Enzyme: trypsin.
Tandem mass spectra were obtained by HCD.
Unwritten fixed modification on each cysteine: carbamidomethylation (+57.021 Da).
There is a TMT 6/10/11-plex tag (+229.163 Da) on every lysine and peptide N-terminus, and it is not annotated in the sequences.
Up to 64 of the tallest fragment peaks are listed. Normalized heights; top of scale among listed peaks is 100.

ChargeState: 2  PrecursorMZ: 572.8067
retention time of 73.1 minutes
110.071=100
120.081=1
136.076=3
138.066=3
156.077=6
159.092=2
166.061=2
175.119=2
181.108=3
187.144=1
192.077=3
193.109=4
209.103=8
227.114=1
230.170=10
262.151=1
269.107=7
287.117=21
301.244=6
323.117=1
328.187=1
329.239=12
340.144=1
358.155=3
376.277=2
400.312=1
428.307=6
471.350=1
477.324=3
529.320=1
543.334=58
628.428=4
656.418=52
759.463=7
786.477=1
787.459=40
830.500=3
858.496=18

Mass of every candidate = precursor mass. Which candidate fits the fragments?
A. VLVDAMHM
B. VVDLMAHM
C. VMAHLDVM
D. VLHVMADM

Option: B; peptide: VVDLMAHM.

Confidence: 99%
Peak annotations: immonium H = 110.071, internal-AH-CO = 181.108, internal-AH = 209.103, whole tag = 230.170, y2-H2O = 269.107, y2 = 287.117, a1 = 301.244, internal-VDL = 328.187, b1 = 329.239, y3-H2O = 340.144, y3 = 358.155, a2 = 400.312, b2 = 428.307, b3 = 543.334, b4 = 656.418, a5 = 759.463, b5 = 787.459, a6 = 830.500, b6 = 858.496